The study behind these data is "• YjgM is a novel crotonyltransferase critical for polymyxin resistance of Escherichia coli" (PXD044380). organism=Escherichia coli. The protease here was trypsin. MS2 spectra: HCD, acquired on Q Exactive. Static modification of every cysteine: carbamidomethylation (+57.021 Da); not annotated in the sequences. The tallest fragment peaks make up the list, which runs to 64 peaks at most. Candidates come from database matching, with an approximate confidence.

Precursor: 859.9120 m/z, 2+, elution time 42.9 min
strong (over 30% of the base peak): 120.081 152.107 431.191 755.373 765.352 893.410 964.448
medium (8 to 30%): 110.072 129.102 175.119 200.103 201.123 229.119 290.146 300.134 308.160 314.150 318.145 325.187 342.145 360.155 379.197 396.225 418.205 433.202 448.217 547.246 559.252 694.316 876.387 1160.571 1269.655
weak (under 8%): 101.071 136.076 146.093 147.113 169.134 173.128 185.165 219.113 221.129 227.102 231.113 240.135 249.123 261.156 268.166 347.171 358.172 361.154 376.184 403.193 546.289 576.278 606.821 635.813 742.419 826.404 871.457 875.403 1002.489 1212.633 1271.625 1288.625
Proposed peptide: [-17.0265]-QTFAQK[+68.0262]AQAFEQDR
Probability: 0.99
Also possible: none in contention
Mods: cyclisation to pyroglutamate on the N-terminus and crotonylation on K6
Mass error: +2.0 ppm
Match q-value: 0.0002
Measured neutral mass: 1717.809 Da
Labelled peaks: {"y1": 175.119, "y2": 290.146, "y3": 418.205, "y4": 547.246, "y5": 694.316, "y6": 765.352, "y7": 893.410, "y8": 964.448, "y9": 1160.571, "y10": 1288.625, "b3": 360.155, "b4": 431.191, "b5": 559.252, "b6": 755.373, "b7": 826.404, "y7-18": 875.403, "y7-17": 876.387, "y10-18^2+": 635.813, "b3-18": 342.145, "internal-AQ": 200.103, "internal-FA": 219.113, "internal-TF-28": 221.129, "internal-TF-18": 231.113, "internal-TF": 249.123, "internal-K[+68.0262]A": 268.166, "internal-QK[+68.0262]": 325.187, "internal-FAQ": 347.171, "internal-AQK[+68.0262]": 396.225, "internal-TFAQ": 448.217, "Imm-Q": 101.071, "Imm-F": 120.081}